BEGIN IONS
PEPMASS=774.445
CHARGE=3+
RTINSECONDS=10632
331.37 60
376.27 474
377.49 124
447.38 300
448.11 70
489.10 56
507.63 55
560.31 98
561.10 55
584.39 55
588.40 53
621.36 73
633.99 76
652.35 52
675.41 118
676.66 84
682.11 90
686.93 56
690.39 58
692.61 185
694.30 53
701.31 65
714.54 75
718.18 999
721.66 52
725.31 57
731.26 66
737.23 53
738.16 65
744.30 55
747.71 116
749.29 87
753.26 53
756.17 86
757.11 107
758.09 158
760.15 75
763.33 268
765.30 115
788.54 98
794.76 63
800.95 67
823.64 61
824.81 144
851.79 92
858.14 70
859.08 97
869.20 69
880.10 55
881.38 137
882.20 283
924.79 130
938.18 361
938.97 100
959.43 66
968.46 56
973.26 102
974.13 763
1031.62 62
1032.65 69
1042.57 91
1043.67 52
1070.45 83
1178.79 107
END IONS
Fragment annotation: 376.27 = y1; 447.38 = y2; 560.31 = y3; 621.36 = b3; 675.41 = y4; 718.18 = b11^2; 758.09 = y12-18^2; 788.54 = y5; 881.38 = b14^2; 938.18 = b15^2; 1031.62 = b7; 1178.79 = b8
Best match: [TMT6plex]-YDLAPELFGQAVLDLAK[TMT6plex]
Confidence in the match: 99%
Alternatives: none in contention
PTMs: a TMT 6/10/11-plex tag on the N-terminus and a TMT 6/10/11-plex tag on K17
Molecular formula: C103[13C]8H175N21[15N]2O30
Monoisotopic mass: 2320.3084 Da
Intensity explained: 37%
Bond coverage: 9 of 16
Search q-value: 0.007
Protein match: Methionine synthase (PAPYR_5128, A0ABQ8UIL1)
Location: 285-301
Protein's organism: Paratrimastix pyriformis
Neutral mass: 2320.313 Da
Order not shown by the fragments: Y1-L3, A4-L7, G9-A11

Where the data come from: Species sampled: Paratrimastix pyriformis. Sample details: material: cells; tmt channels: differential centrifugation subcellular fractions (LOPIT). Enzymatic digestion was performed using trypsin. MS/MS on Orbitrap Fusion, fragmentation by CID. Expect fragment mass errors of up to 0.5 m/z.